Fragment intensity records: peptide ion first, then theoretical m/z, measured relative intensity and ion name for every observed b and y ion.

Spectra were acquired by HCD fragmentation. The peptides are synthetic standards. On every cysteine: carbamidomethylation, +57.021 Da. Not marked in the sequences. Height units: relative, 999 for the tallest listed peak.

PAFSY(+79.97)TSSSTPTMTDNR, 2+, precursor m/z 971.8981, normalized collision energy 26
mz=169.097 int=260 <b2>
mz=175.119 int=50 <y1>
mz=289.162 int=350 <y2>
mz=316.166 int=270 <b3>
mz=403.198 int=80 <b4>
mz=404.189 int=160 <y3>
mz=505.237 int=280 <y4>
mz=636.277 int=60 <y5>
mz=646.227 int=190 <b5>
mz=747.275 int=160 <b6>
mz=834.377 int=999 <y7>
mz=887.853 int=150 <y15(2+)>
mz=935.425 int=300 <y8>
mz=1022.457 int=240 <y9>
mz=1196.521 int=350 <y11>
mz=1297.569 int=330 <y12>
mz=1540.599 int=160 <y13>
mz=1627.631 int=190 <y14>

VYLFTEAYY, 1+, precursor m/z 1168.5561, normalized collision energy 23
mz=263.139 int=40 <b2>
mz=345.145 int=40 <y2>
mz=376.223 int=140 <b3>
mz=416.182 int=20 <y3>
mz=523.292 int=120 <b4>
mz=545.224 int=30 <y4>
mz=624.339 int=120 <b5>
mz=646.272 int=140 <y5>
mz=753.382 int=380 <b6>
mz=793.340 int=110 <y6>
mz=824.419 int=999 <b7>
mz=906.424 int=90 <y7>
mz=987.482 int=699 <b8>

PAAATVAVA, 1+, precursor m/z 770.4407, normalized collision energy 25
mz=169.097 int=20 <b2>
mz=240.134 int=110 <b3>
mz=311.171 int=280 <b4>
mz=412.219 int=310 <b5>
mz=460.277 int=20 <y5>
mz=511.287 int=490 <b6>
mz=531.314 int=10 <y6>
mz=582.325 int=999 <b7>
mz=681.393 int=629 <b8>

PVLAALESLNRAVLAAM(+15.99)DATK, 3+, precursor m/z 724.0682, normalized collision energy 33
mz=147.113 int=130 <y1>
mz=197.128 int=999 <b2>
mz=248.160 int=210 <y2>
mz=310.213 int=420 <b3>
mz=319.198 int=200 <y3>
mz=381.250 int=180 <b4>
mz=434.225 int=80 <y4>
mz=452.287 int=120 <b5>
mz=565.371 int=30 <b6>
mz=581.260 int=50 <y5>
mz=582.840 int=40 <b11(2+)>
mz=618.359 int=40 <b12(2+)>
mz=638.838 int=20 <y12(2+)>
mz=652.297 int=80 <y6>
mz=667.893 int=20 <b13(2+)>
mz=695.380 int=20 <y13(2+)>
mz=723.334 int=90 <y7>
mz=738.896 int=110 <y14(2+)>
mz=803.417 int=130 <y15(2+)>
mz=836.418 int=80 <y8>
mz=859.959 int=150 <y16(2+)>
mz=895.477 int=250 <y17(2+)>
mz=930.996 int=320 <y18(2+)>
mz=987.538 int=460 <y19(2+)>
mz=1006.524 int=20 <y10>
mz=1037.072 int=70 <y20(2+)>
mz=1276.668 int=10 <y12>
mz=1476.784 int=20 <y14>

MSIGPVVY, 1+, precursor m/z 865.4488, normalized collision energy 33
mz=182.081 int=97 <y1>
mz=219.080 int=317 <b2>
mz=281.150 int=999 <y2>
mz=389.185 int=317 <b4>
mz=477.271 int=877 <y4>
mz=534.292 int=366 <y5>
mz=585.307 int=268 <b6>
mz=684.375 int=97 <b7>

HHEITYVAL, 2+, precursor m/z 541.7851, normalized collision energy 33
mz=132.102 int=599 <y1>
mz=203.139 int=719 <y2>
mz=275.125 int=390 <b2>
mz=302.207 int=30 <y3>
mz=309.653 int=70 <b5(2+)>
mz=391.185 int=130 <b6(2+)>
mz=404.168 int=160 <b3>
mz=440.719 int=60 <b7(2+)>
mz=517.252 int=190 <b4>
mz=618.299 int=420 <b5>
mz=781.363 int=999 <b6>
mz=880.431 int=420 <b7>
mz=951.468 int=90 <b8>

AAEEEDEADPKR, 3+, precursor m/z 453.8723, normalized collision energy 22
mz=143.081 int=260 <b2>
mz=175.119 int=10 <y1>
mz=200.637 int=90 <y3(2+)>
mz=272.124 int=40 <b3>
mz=293.669 int=20 <y5(2+)>
mz=358.190 int=20 <y6(2+)>
mz=400.267 int=100 <y3>
mz=401.167 int=20 <b4>
mz=415.704 int=70 <y7(2+)>
mz=480.225 int=160 <y8(2+)>
mz=515.294 int=20 <y4>
mz=544.746 int=330 <y9(2+)>
mz=586.331 int=20 <y5>
mz=609.268 int=999 <y10(2+)>
mz=644.786 int=240 <y11(2+)>
mz=715.373 int=10 <y6>
mz=830.400 int=20 <y7>
mz=959.443 int=10 <y8>

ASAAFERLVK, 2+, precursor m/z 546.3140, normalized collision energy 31
mz=147.113 int=571 <y1>
mz=159.076 int=428 <b2>
mz=230.114 int=285 <b3>
mz=246.181 int=143 <y2>
mz=301.151 int=285 <b4>
mz=367.185 int=143 <b7(2+)>
mz=396.242 int=143 <y6(2+)>
mz=423.727 int=71 <b8(2+)>
mz=431.761 int=428 <y7(2+)>
mz=467.279 int=999 <y8(2+)>
mz=510.795 int=928 <y9(2+)>
mz=515.366 int=214 <y4>
mz=644.409 int=357 <y5>
mz=733.363 int=214 <b7>
mz=791.477 int=856 <y6>
mz=846.447 int=357 <b8>
mz=862.515 int=714 <y7>
mz=933.552 int=428 <y8>
mz=945.515 int=571 <b9>

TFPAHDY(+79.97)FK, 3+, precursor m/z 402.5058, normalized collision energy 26
mz=147.113 int=90 <y1>
mz=249.123 int=80 <b2>
mz=294.181 int=30 <y2>
mz=395.152 int=519 <y5(2+)>
mz=430.671 int=230 <y6(2+)>
mz=479.197 int=999 <y7(2+)>
mz=537.211 int=100 <y3>
mz=552.731 int=110 <y8(2+)>
mz=652.238 int=210 <y4>
mz=789.297 int=230 <y5>
mz=860.334 int=150 <y6>

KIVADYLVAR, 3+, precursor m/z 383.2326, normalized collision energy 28
mz=173.116 int=30 <y3(2+)>
mz=175.119 int=290 <y1>
mz=229.658 int=20 <y4(2+)>
mz=242.186 int=20 <b2>
mz=246.156 int=320 <y2>
mz=341.255 int=50 <b3>
mz=345.224 int=999 <y3>
mz=412.292 int=50 <b4>
mz=458.309 int=290 <y4>
mz=510.298 int=20 <y9(2+)>
mz=527.319 int=250 <b5>
mz=621.372 int=30 <y5>
mz=690.382 int=300 <b6>
mz=803.466 int=30 <b7>

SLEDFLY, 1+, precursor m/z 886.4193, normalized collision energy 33
mz=182.081 int=40 <y1>
mz=201.123 int=759 <b2>
mz=295.165 int=150 <y2>
mz=330.166 int=260 <b3>
mz=445.193 int=999 <b4>
mz=592.261 int=410 <b5>
mz=705.345 int=70 <b6>

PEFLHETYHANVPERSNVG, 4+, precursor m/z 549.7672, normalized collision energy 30
mz=175.108 int=60 <y2>
mz=227.103 int=130 <b2>
mz=312.661 int=100 <b5(2+)>
mz=374.171 int=110 <b3>
mz=376.183 int=60 <y4>
mz=377.182 int=50 <b6(2+)>
mz=379.693 int=240 <y7(2+)>
mz=385.514 int=160 <b9(3+)>
mz=409.193 int=100 <b10(3+)>
mz=427.706 int=20 <b7(2+)>
mz=447.207 int=789 <b11(3+)>
mz=480.230 int=100 <b12(3+)>
mz=487.255 int=60 <b4>
mz=532.284 int=30 <y5>
mz=570.605 int=20 <y15(3+)>
mz=577.767 int=210 <b9(2+)>
mz=590.297 int=40 <y11(2+)>
mz=613.285 int=170 <b10(2+)>
mz=624.314 int=40 <b5>
mz=636.639 int=20 <b16(3+)>
mz=657.322 int=70 <y17(3+)>
mz=661.326 int=80 <y6>
mz=670.307 int=420 <b11(2+)>
mz=674.654 int=519 <b17(3+)>
mz=700.336 int=50 <y18(3+)>
mz=707.676 int=30 <b18(3+)>
mz=719.841 int=110 <b12(2+)>
mz=722.352 int=40 <y13(2+)>
mz=758.379 int=999 <y7>
mz=786.874 int=30 <y14(2+)>
mz=854.404 int=20 <b7>
mz=855.403 int=30 <y15(2+)>
mz=857.448 int=60 <y8>
mz=954.455 int=20 <b16(2+)>
mz=971.490 int=60 <y9>
mz=1011.477 int=20 <b17(2+)>
mz=1017.468 int=40 <b8>
mz=1042.528 int=20 <y10>

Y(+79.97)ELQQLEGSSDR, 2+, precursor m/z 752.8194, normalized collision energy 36
mz=175.119 int=749 <y1>
mz=373.080 int=999 <b2>
mz=377.178 int=170 <y3>
mz=464.210 int=70 <y4>
mz=486.164 int=140 <b3>
mz=521.231 int=729 <y5>
mz=614.222 int=40 <b4>
mz=650.274 int=609 <y6>
mz=763.358 int=649 <y7>
mz=891.417 int=739 <y8>
mz=1019.475 int=310 <y9>
mz=1132.559 int=250 <y10>

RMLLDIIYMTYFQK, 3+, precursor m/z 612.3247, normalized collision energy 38
mz=147.113 int=60 <y1>
mz=201.120 int=20 <b3(2+)>
mz=275.171 int=70 <y2>
mz=401.233 int=30 <b3>
mz=422.240 int=120 <y3>
mz=514.317 int=20 <b4>
mz=585.303 int=70 <y4>
mz=629.344 int=999 <b5>
mz=686.351 int=140 <y5>
mz=742.428 int=430 <b6>
mz=817.391 int=90 <y6>
mz=855.512 int=200 <b7>
mz=980.455 int=100 <y7>
mz=1018.575 int=50 <b8>
mz=1093.539 int=10 <y8>